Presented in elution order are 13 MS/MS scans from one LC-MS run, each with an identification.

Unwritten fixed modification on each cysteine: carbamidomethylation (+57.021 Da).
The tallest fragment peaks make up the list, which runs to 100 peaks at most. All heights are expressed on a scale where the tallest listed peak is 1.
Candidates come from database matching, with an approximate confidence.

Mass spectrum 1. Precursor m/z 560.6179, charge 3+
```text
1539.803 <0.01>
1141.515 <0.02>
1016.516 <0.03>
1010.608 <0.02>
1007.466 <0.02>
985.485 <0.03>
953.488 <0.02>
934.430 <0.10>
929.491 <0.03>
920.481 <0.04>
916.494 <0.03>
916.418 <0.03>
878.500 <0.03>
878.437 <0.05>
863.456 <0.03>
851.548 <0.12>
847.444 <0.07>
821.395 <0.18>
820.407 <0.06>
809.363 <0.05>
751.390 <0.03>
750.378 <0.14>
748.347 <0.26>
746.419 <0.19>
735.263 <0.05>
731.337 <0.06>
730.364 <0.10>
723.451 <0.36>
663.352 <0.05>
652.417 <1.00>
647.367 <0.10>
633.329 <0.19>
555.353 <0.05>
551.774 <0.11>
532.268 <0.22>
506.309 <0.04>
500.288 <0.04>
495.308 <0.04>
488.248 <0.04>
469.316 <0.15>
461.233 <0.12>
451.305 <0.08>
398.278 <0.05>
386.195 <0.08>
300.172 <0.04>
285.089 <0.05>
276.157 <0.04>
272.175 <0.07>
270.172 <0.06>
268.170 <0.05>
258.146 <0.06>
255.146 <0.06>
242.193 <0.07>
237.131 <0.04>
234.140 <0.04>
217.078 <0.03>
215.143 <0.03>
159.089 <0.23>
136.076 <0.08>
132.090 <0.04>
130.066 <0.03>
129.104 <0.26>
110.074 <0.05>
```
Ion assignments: 276.16 y2 | 461.23 y4 | 532.27 y5 | 633.33 y6 | 748.35 y7 | 934.43 y8 | 746.42 b7 | 129.10 y1-18 | 258.15 y2-18 | 130.07 y2-17^2 | 916.42 y8-18 | 136.08 Y immonium | 159.09 W immonium
Peptide call: GAIKYNVWDTAGQEK
Match probability: 90%
Cleavages seen: 6 of 14

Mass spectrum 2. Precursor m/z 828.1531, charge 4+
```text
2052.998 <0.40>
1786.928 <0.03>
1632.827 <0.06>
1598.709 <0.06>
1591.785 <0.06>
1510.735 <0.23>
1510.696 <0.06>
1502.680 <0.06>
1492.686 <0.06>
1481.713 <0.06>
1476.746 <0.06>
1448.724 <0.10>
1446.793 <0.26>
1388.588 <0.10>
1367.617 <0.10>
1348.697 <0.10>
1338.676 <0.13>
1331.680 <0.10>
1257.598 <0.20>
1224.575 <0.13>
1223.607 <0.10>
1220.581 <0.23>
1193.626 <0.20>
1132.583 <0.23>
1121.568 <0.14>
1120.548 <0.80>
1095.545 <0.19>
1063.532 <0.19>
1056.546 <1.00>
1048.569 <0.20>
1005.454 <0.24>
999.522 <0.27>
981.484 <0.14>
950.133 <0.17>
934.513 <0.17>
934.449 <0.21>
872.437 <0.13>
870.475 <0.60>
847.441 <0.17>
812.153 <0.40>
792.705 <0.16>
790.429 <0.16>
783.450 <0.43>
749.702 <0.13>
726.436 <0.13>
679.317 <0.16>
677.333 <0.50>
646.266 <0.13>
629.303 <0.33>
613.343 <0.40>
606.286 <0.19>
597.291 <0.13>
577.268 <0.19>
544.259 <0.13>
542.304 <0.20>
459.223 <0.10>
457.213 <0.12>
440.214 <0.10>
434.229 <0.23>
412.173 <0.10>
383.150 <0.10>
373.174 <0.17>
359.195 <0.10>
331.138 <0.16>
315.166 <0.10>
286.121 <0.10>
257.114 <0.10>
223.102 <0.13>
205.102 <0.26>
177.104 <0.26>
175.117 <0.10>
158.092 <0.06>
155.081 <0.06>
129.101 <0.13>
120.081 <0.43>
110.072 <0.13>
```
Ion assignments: 175.12 y1 | 677.33 y7 | 790.43 y8 | 847.44 y9 | 1063.53 y11 | 1120.55 y12 | 1257.60 y13 | 629.30 y13^2 | 1510.74 y16 | 1338.68 y29^2 | 950.13 y31^3 | 577.27 b6 | 1005.45 b11 | 2053.00 b23 | 1095.55 b24^2 | 749.70 b25^3 | 792.71 b26^3 | 158.09 y1-17 | 542.30 y6-64 | 613.34 y7-64 | 783.45 y9-64 | 870.48 y10-64 | 459.22 y10-17^2 | 999.52 y11-64 | 1056.55 y12-64 | 981.48 y21-17^2 | 331.14 b4-18 | 872.44 b10-18 | 177.10 a2 | 812.15 precursor-64^4 | 315.17 KGE internal | 373.17 SGLD internal | 110.07 H immonium | 120.08 F immonium
Peptide call: GFSGLDGAKGDTGPAGPKGEPGVHGESGIAGVM(+15.99)GAR
Match probability: 90%
Cleavages seen: 13 of 35

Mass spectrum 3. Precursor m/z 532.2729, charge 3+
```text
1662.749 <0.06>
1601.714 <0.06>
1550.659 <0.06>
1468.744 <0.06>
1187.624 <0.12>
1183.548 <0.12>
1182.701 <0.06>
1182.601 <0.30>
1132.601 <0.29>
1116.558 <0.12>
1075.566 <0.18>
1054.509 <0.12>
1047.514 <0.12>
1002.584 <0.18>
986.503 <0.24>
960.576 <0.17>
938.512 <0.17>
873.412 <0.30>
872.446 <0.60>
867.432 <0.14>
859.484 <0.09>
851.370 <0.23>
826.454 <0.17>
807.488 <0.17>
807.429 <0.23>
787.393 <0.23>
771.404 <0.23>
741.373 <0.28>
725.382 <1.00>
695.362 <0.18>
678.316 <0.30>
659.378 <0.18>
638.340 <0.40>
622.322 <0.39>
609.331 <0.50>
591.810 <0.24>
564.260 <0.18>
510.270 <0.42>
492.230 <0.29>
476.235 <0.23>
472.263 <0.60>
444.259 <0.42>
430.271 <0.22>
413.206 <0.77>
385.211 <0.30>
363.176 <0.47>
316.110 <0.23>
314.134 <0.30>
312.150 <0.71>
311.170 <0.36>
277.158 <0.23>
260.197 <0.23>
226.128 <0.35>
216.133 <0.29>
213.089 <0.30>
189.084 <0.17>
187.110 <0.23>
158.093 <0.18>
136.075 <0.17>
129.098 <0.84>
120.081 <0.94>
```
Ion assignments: 638.34 y5 | 725.38 y6 | 872.45 y7 | 986.50 y8 | 1182.60 y10 | 591.81 y10^2 | 314.13 b3 | 413.21 b4 | 609.33 b6 | 311.17 y5-17^2 | 622.32 PDVPVN internal | 120.08 F immonium
Peptide call: TPDVPVNFSEFSKK
Match probability: 90%
Cleavages seen: 6 of 13
Organism: Cyprinus carpio

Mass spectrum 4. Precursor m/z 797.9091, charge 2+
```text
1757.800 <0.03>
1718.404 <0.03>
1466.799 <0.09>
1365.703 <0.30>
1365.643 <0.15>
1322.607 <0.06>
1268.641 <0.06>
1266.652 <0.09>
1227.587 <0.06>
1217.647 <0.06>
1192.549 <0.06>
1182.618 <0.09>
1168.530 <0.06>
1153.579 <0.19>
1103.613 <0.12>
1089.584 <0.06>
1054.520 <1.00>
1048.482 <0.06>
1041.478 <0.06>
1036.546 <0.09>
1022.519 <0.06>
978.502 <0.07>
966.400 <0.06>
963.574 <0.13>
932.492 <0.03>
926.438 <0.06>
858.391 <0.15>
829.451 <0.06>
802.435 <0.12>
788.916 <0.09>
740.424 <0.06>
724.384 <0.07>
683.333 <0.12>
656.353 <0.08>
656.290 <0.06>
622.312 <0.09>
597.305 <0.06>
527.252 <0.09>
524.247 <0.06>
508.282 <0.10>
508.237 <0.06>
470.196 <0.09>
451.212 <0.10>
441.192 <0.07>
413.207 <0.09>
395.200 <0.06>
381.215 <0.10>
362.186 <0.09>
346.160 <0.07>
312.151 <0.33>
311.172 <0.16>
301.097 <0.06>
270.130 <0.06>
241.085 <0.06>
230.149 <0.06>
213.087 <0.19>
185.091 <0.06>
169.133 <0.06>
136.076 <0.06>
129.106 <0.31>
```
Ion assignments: 381.22 y3 | 858.39 y7 | 1054.52 y9 | 1153.58 y10 | 1365.64 y12 | 683.33 y12^2 | 230.15 b2 | 311.17 PVN internal | 312.15 PDV internal | 622.31 PDVPVN internal
Peptide call: KTPDVPVNFSEFSK
Match probability: 90%
Cleavages seen: 5 of 13
Organism: Cyprinus carpio

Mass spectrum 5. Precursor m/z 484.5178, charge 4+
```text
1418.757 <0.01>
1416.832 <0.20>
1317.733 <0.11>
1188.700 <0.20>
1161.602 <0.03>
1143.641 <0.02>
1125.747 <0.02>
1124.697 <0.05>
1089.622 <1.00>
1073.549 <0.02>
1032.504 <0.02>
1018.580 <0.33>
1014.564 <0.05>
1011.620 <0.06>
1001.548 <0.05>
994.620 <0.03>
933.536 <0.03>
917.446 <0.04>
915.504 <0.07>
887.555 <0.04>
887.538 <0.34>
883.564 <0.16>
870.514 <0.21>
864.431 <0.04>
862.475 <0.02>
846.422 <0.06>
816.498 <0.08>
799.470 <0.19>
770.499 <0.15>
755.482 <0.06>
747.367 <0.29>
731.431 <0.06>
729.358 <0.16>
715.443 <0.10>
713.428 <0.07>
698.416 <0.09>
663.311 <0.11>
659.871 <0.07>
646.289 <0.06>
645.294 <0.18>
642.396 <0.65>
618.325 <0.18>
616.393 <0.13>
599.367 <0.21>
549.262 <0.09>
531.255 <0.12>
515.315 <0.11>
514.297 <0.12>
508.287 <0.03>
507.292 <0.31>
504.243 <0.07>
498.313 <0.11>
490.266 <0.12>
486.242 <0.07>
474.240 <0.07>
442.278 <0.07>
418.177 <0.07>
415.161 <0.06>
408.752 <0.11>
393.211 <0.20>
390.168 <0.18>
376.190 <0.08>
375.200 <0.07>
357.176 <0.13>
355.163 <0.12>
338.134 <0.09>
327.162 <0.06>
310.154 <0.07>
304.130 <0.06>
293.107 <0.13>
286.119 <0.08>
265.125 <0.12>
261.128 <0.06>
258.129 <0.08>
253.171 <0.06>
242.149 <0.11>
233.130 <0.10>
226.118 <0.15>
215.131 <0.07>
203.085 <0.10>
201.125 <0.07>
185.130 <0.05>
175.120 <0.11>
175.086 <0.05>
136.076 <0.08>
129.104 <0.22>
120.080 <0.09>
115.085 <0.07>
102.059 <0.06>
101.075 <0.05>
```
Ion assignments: 175.12 y1 | 616.39 y5 | 816.50 y7 | 408.75 y7^2 | 887.54 y8 | 1018.58 y9 | 1089.62 y10 | 1188.70 y11 | 1317.73 y12 | 393.21 b3 | 490.27 b4 | 618.33 b5 | 747.37 b6 | 846.42 b7 | 498.31 y4-17 | 599.37 y5-17 | 799.47 y7-17 | 870.51 y8-17 | 1001.55 y9-17 | 375.20 b3-18 | 376.19 b3-17 | 729.36 b6-18 | 185.13 AL internal | 201.13 TV internal | 203.09 AM internal | 226.12 PQ internal | 286.12 MAT-18 internal | 304.13 MAT internal | 355.16 PQE internal | 357.18 QEV internal | 442.28 TALR internal | 136.08 Y immonium
Peptide call: KYTPQEVAMATVTALRR
Match probability: 99%
Cleavages seen: 10 of 16

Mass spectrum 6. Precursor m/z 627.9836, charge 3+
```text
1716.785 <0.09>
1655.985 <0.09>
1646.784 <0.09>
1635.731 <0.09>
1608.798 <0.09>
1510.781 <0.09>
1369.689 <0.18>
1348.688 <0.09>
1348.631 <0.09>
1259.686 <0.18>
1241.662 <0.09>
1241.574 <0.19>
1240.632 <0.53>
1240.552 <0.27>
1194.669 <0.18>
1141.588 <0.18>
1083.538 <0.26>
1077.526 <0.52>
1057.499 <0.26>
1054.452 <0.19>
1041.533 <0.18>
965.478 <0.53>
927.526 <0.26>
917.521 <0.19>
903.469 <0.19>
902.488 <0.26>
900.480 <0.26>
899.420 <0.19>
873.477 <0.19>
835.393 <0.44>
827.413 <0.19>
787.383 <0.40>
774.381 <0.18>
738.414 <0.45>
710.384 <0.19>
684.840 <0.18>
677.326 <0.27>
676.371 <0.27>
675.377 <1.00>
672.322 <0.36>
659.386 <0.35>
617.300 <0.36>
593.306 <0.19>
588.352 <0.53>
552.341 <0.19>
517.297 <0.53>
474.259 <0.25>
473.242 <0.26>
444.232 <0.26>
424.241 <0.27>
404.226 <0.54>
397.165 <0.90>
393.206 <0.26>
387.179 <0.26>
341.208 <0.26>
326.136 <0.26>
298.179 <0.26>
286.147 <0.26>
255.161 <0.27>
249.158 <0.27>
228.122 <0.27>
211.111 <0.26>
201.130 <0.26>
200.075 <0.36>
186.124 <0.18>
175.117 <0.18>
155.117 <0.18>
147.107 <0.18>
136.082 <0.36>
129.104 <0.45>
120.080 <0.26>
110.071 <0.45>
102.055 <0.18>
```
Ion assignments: 175.12 y1 | 404.23 y3 | 517.30 y4 | 588.35 y5 | 675.38 y6 | 835.39 y7 | 1077.53 y9 | 684.84 y11^2 | 827.41 y14^2 | 286.15 y2-17 | 211.11 b2-18 | 326.14 b3-18 | 397.17 b4-18 | 787.38 b7-18 | 900.48 b8-18 | 1348.63 b12-17 | 102.06 a1
Peptide call: EVDAVKYLECSALTQR
Match probability: 99%
Cleavages seen: 9 of 15

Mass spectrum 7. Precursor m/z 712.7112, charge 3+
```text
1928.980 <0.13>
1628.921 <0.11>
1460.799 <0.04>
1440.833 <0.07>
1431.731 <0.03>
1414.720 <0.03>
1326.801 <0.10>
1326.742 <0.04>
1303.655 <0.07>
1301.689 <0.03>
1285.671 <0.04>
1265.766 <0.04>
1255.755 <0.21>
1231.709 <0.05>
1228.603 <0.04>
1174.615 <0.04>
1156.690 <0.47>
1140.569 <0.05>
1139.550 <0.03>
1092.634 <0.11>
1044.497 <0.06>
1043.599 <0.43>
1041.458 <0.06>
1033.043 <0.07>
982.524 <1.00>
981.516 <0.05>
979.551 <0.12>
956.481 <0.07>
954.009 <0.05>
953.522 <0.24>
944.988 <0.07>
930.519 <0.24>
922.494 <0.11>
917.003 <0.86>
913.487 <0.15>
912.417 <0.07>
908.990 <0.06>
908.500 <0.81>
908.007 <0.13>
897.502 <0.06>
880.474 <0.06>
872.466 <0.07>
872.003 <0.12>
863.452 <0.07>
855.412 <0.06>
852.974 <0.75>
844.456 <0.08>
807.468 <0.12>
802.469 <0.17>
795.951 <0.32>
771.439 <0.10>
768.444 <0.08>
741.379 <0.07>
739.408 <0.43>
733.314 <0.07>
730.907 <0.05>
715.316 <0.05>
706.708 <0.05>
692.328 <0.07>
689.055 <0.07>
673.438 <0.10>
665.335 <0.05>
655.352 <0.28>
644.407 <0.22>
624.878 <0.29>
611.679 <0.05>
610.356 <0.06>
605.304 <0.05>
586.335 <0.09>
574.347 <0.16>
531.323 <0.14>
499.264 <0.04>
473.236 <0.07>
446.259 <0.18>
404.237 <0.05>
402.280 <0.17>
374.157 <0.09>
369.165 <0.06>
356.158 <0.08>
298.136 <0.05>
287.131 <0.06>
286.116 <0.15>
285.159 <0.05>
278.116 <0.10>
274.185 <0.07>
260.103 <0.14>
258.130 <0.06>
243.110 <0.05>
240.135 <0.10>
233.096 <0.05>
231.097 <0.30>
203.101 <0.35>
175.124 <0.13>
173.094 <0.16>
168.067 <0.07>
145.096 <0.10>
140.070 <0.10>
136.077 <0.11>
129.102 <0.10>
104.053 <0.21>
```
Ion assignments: 274.19 y2 | 402.28 y3 | 531.32 y4 | 644.41 y5 | 807.47 y6 | 404.24 y6^2 | 979.55 y8 | 1092.63 y9 | 624.88 y10^2 | 739.41 y12^2 | 795.95 y13^2 | 852.97 y14^2 | 917.00 y15^2 | 982.52 y16^2 | 655.35 y16^3 | 1033.04 y17^2 | 173.09 b2 | 1044.50 b9 | 1228.60 b11 | 665.34 b12^2 | 981.52 b17^2 | 446.26 y7-17^2 | 1231.71 y10-17 | 1460.80 y12-17 | 730.91 y12-17^2 | 844.46 y14-17^2 | 908.01 y15-18^2 | 908.50 y15-17^2 | 1139.55 b10-18 | 1140.57 b10-17 | 145.10 a2 | 706.71 precursor-18^3 | 233.10 TM internal | 243.11 QN internal | 499.26 LNDR internal | 104.05 M immonium | 136.08 Y immonium
Peptide call: ATMQNLNDRLATYLEKVR
Match probability: 99%
Cleavages seen: 16 of 17
Organism: Cyprinus carpio
Probable co-eluting peptide: TEYNSTNAVLLQEVKGLEK (3+, m/z 712.71): 231.10 b2 | 802.47 y7 | 930.52 y8 | 1156.69 y10 | 1255.76 y11 | 1326.80 y12 | 1440.83 y13 | 1628.92 y15

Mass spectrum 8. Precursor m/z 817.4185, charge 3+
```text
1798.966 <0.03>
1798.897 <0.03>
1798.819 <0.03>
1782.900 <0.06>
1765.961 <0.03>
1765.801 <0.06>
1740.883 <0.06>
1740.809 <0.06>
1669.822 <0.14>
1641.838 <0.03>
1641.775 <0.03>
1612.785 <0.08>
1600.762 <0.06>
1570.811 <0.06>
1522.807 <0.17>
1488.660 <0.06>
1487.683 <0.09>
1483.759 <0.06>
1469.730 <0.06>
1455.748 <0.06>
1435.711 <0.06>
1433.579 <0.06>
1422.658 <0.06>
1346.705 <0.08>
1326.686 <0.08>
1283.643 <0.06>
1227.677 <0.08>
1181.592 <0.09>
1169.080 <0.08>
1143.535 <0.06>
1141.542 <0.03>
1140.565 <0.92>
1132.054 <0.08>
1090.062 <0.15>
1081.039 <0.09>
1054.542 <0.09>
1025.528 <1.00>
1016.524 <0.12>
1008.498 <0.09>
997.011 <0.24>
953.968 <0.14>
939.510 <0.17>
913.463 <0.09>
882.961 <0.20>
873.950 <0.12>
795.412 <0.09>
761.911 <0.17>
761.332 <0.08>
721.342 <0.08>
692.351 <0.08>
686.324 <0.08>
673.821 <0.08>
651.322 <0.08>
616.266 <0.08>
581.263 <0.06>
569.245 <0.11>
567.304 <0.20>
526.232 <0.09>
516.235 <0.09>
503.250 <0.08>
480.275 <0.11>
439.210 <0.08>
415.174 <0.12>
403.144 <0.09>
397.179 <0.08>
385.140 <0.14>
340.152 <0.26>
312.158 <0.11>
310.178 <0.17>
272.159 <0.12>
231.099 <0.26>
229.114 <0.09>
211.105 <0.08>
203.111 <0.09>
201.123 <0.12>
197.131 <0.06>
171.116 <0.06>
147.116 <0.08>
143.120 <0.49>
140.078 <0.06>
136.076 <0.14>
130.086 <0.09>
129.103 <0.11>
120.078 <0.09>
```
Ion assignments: 147.12 y1 | 310.18 y2 | 480.28 y4 | 567.30 y5 | 1522.81 y13 | 761.91 y13^2 | 882.96 y15^2 | 939.51 y16^2 | 997.01 y17^2 | 1025.53 y18^2 | 1090.06 y19^2 | 1140.57 y20^2 | 171.12 b2 | 272.16 b3 | 686.32 b7 | 129.10 y1-18 | 130.09 y1-17 | 873.95 y15-18^2 | 1016.52 y18-18^2 | 1081.04 y19-18^2 | 1132.05 y20-17^2 | 1181.59 y21-17^2 | 143.12 a2 | 201.12 VT internal | 231.10 TE internal | 403.14 TEGD internal | 136.08 Y immonium
Peptide call: AVTEGDIELSNEERNLLSVAYK
Match probability: 99%
Cleavages seen: 11 of 21

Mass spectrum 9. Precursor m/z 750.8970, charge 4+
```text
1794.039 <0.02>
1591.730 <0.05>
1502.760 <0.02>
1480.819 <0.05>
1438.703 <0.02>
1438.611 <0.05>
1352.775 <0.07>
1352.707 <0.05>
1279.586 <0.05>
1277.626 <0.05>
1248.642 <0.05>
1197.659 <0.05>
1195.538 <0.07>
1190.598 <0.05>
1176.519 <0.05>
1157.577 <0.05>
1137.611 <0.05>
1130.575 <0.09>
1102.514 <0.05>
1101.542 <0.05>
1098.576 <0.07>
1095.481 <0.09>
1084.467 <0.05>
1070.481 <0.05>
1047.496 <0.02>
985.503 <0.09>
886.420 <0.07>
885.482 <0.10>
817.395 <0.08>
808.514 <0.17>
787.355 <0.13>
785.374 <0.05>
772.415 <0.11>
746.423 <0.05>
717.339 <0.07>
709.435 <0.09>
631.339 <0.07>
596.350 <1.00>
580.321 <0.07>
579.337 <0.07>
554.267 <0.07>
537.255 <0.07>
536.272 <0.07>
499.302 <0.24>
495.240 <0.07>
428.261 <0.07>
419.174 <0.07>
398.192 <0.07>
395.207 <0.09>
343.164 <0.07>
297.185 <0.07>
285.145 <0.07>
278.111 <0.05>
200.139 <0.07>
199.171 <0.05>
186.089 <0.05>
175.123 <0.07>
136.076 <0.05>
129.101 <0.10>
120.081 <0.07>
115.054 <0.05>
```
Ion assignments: 428.26 y4 | 499.30 y5 | 596.35 y6 | 709.44 y7 | 808.51 y8 | 1480.82 y14 | 579.34 y17^3 | 1095.48 b11 | 1047.50 b21^2 | 1502.76 b16-18 | 136.08 Y immonium
Peptide call: ATVTGYMGADQLGAALKGCEVVVIPAGVPR
Match probability: 90%
Cleavages seen: 9 of 29

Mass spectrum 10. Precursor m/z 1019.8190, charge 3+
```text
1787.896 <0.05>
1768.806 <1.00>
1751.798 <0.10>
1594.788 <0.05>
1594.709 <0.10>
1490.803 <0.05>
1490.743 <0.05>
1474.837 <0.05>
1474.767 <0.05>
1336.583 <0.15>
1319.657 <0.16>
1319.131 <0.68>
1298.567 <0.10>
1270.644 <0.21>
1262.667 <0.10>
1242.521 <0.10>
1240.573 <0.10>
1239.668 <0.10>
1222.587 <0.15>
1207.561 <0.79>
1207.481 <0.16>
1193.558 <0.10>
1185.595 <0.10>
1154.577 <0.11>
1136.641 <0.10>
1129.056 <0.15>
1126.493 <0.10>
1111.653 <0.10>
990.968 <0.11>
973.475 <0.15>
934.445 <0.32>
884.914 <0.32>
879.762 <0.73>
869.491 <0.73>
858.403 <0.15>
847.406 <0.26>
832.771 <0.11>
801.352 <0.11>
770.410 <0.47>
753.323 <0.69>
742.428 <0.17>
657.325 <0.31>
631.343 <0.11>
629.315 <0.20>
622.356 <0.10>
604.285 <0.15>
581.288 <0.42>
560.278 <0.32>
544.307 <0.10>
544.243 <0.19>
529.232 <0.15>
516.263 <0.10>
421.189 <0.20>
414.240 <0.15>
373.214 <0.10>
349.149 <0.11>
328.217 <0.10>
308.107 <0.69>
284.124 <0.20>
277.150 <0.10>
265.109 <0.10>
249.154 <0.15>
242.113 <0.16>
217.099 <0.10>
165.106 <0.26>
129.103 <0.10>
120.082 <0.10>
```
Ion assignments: 581.29 y4 | 753.32 y6 | 1207.56 y10 | 604.29 y10^2 | 1336.58 y11 | 1768.81 y15 | 884.91 y15^2 | 934.45 y16^2 | 990.97 y17^2 | 1129.06 y19^2 | 1193.56 y20^2 | 1319.13 y23^2 | 879.76 y23^3 | 308.11 b2 | 421.19 b3 | 801.35 b7 | 1751.80 y15-17 | 284.12 PGE internal | 544.24 PPGEY internal | 657.33 PPGEYL internal | 120.08 F immonium
Peptide call: FCLPPGEYLIVPSTFEPNKDGDFCVR
Match probability: 90%
Cleavages seen: 11 of 25

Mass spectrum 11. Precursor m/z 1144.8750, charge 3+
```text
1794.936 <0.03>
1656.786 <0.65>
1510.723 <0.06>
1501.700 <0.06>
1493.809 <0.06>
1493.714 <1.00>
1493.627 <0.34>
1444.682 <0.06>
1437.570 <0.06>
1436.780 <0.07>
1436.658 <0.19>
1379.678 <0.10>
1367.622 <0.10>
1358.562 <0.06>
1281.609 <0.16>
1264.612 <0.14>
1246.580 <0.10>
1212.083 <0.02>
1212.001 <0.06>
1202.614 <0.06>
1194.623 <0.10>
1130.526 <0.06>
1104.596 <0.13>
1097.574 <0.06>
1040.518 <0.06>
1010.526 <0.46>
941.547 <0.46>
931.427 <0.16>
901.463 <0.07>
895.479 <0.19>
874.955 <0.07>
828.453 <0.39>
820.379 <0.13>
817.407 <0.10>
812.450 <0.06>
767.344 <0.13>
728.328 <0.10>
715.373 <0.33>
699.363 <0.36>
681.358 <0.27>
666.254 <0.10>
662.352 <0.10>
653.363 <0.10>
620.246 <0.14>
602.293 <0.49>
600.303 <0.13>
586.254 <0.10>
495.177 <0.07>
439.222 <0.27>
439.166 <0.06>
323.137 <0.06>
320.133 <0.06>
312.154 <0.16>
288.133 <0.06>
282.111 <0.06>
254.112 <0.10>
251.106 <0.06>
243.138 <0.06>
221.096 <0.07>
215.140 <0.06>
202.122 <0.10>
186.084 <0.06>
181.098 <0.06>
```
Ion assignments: 439.22 y3 | 602.29 y4 | 715.37 y5 | 828.45 y6 | 941.55 y7 | 1104.60 y8 | 1379.68 y10 | 1493.71 y12 | 1656.79 y13 | 1367.62 y23^2 | 243.14 b2 | 600.30 b6 | 699.36 b7 | 895.48 b9 | 1010.53 b10 | 1194.62 b12 | 1281.61 b13 | 1444.68 b14 | 1501.70 b15 | 820.38 y13-17^2 | 681.36 b7-18 | 1264.61 b13-17 | 215.14 a2 | 312.15 PVD internal
Peptide call: LEGGDKVPVDPSSYGQFYGGDCYLILYTYR
Match probability: 99%
Cleavages seen: 18 of 29

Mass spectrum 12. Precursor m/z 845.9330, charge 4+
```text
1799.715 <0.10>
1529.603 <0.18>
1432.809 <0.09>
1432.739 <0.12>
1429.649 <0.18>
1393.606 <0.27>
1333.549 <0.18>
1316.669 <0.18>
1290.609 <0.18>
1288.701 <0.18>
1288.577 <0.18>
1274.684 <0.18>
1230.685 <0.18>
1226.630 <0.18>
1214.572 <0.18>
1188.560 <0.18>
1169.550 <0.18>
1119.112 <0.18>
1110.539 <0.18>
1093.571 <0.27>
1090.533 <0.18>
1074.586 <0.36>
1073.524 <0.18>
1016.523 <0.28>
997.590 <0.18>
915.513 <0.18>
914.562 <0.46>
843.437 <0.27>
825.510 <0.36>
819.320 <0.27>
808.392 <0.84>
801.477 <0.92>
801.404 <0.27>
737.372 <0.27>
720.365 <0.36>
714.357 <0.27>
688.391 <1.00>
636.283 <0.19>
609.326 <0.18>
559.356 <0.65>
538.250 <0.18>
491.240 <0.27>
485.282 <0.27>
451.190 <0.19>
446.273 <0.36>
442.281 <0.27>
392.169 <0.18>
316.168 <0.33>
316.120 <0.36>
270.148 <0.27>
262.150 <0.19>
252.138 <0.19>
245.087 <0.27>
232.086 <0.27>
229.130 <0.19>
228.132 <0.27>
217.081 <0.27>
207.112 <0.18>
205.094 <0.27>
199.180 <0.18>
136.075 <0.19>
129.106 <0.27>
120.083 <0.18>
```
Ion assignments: 262.15 y2 | 446.27 y4 | 559.36 y5 | 688.39 y6 | 801.48 y7 | 914.56 y8 | 1074.59 y9 | 1274.68 y11 | 270.15 b3 | 1290.61 b24^2 | 737.37 y13-17^2 | 801.40 y15-17^2 | 1316.67 y24-18^2 | 252.14 b3-18 | 120.08 F immonium | 136.08 Y immonium
Peptide call: TPAQFDAYELKEAIKGAGTDEACLIEILASR
Match probability: 90%
Cleavages seen: 9 of 30

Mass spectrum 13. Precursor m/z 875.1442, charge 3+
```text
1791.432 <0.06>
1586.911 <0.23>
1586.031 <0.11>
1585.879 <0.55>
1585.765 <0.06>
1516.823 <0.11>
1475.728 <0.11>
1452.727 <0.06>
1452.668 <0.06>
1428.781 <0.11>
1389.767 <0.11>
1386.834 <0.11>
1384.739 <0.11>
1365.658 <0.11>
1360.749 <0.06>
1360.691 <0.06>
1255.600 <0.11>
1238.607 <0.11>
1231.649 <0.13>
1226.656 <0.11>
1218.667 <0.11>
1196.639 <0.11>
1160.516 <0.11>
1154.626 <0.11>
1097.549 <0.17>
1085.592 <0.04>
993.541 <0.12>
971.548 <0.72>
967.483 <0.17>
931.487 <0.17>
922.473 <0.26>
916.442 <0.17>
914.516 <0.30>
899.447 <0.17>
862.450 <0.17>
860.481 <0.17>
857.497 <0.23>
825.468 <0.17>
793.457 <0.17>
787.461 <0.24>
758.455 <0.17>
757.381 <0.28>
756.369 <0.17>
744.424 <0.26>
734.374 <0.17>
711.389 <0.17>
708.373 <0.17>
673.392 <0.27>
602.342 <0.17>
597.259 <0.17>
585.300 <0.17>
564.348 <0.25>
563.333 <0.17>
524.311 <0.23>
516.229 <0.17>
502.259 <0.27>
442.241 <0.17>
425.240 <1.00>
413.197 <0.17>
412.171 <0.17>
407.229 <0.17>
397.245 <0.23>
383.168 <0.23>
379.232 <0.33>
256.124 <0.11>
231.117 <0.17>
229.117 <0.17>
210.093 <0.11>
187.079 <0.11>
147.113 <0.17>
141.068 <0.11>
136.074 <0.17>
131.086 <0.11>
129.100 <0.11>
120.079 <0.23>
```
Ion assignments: 147.11 y1 | 602.34 y5 | 673.39 y6 | 744.42 y7 | 857.50 y8 | 914.52 y9 | 971.55 y10 | 1389.77 y14 | 1585.88 y16 | 793.46 y16^2 | 425.24 b4 | 524.31 b5 | 407.23 b4-18 | 397.25 a4 | 120.08 F immonium
Peptide call: (-17.03)-QLSLVASGDLAPVSAFIGGLAAQEVVK
Match probability: 90%
Cleavages seen: 11 of 26

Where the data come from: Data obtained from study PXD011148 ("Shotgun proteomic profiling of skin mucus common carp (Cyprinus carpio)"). Material from Cyprinus carpio was analysed. The study examines how common carp skin mucus proteins change after exposure to the ciliate parasite Ichthyophthirius multifiliis. Fish were exposed by cohabitation with naturally infected gourami, and their skin mucus was sampled at 1 and 9 days post-exposure, alongside non-exposed controls (3 fish per group). Enzyme: trypsin. The instrument was TripleTOF 5600.